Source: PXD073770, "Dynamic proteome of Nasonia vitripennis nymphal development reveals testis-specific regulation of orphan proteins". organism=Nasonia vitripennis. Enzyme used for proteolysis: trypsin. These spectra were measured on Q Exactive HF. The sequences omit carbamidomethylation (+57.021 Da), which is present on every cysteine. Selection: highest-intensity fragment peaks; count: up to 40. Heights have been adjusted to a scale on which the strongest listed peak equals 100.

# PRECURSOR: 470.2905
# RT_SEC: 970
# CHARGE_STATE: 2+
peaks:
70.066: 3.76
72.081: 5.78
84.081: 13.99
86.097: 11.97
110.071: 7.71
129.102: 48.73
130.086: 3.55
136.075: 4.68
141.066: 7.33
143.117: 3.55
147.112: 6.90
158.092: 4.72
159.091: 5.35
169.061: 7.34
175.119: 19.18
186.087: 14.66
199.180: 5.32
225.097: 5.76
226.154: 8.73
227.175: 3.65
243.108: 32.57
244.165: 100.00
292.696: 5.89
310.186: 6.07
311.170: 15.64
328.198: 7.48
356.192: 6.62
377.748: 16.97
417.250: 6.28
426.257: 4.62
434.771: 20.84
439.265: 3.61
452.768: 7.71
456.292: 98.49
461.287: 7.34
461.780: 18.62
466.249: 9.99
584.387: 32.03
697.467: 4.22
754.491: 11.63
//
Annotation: 175.12 [y1] | 456.29 [y4] | 584.39 [y5] | 292.70 [y5++] | 697.47 [y6] | 754.49 [y7] | 377.75 [y7++] | 434.77 [y8++] | 186.09 [b2] | 243.11 [b3] | 356.19 [b4] | 439.27 [y4-NH3] | 426.26 [y8-NH3++] | 169.06 [b2-NH3] | 225.10 [b3-H2O] | 158.09 [a2] | 328.20 [a4] | 461.29 [parent-H2O++] | 461.78 [parent-NH3++] | 226.15 [KP internal] | 70.07 [imm(P)] | 84.08 [imm(K-NH3)] | 86.10 [imm(L/I)]
Top candidate: ANGLKPIAR
Match confidence: almost certain
Alternatives: none in contention
Molecular formula: C41H74N14O11
Monoisotopic mass: 938.5661 Da
Error: +0.3 ppm
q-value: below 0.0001
Species: Nasonia vitripennis
Observed mass: 938.566 Da